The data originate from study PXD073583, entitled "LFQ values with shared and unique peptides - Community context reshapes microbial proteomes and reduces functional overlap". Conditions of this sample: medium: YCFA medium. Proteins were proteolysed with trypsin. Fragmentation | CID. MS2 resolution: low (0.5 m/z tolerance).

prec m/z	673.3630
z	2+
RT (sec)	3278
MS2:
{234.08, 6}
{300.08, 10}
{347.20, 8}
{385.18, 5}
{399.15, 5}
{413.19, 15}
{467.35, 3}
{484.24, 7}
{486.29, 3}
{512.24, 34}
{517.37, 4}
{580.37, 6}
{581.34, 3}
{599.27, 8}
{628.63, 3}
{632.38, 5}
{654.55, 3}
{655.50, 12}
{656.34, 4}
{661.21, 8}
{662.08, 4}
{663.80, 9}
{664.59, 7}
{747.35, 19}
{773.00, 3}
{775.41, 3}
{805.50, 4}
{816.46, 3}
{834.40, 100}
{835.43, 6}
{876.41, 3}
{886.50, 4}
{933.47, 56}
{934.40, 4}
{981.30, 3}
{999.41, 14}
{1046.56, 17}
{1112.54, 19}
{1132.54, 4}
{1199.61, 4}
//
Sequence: ADILVSDDGIISK (secure, 99%)
Elemental formula: C58H100N14O22
Precursor error: -1.6 ppm
Explained intensity: 81%
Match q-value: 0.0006
From protein: Dihydroorotase (pyrC, A0A1M6B5T2)
Taxon: Butyrivibrio fibrisolvens
Residues whose order the peaks leave open: A1-D2
Identified fragments: 234.08: y2, 300.08: b3, 347.20: y3, 385.18: a4, 413.19: b4, 467.35: y9(2+), 484.24: a5, 512.24: b5, 517.37: y5, 580.37: y11(2+), 599.27: b6, 632.38: y6, 747.35: y7, 816.46: y8-H2O, 834.40: y8, 835.43: y8 isotope, 886.50: b9, 933.47: y9, 934.40: y9 isotope, 999.41: b10, 1046.56: y10, 1112.54: b11, 1199.61: b12